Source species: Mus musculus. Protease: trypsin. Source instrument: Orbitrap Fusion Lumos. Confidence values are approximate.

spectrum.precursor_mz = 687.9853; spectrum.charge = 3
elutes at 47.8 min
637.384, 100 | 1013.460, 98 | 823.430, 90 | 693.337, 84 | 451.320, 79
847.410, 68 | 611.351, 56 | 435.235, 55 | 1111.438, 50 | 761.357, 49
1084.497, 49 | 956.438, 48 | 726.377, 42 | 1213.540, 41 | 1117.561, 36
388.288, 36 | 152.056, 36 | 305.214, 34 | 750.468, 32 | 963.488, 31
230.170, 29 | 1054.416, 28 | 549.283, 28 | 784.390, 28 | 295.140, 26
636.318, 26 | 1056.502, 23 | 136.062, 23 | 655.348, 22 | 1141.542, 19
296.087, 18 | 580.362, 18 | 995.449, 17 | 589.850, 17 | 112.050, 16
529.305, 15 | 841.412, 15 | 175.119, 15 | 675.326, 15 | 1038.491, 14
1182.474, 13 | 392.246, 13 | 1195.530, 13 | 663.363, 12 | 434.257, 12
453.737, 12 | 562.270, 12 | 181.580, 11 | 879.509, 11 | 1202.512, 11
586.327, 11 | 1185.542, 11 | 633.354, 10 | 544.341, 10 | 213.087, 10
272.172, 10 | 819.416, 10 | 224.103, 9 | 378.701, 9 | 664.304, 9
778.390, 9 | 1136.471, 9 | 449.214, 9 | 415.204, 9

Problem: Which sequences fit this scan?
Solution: [TMTpro]-EDSGPGPGGT[Phospho]PDC[Carbamidomethyl]K[TMTpro]
ID confidence: 99%

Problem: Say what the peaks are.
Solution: whole tag (305.214) | b1 (434.257) | y1 (451.320) | y5-H3PO4++ (453.737) | b2 (549.283) | y2 (611.351) | b3 (636.318) | b4-H2O (675.326) | b4 (693.337) | y3 (726.377) | a6 (819.416) | y4 (823.430) | b6 (847.410) | y6-H3PO4 (963.488) | y8-H3PO4 (1117.561) | b10-H3PO4 (1141.542)

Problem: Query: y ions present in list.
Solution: y1, y2, y3 and y4.

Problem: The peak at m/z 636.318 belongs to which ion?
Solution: The peak at m/z 636.318 is the ion b3, which here means the first 3 residues (EDS), charge 1+.

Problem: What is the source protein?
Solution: E3 ubiquitin-protein ligase BRE1B (Rnf40, Q3U319), residues 548 to 561.

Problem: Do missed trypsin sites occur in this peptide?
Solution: Zero.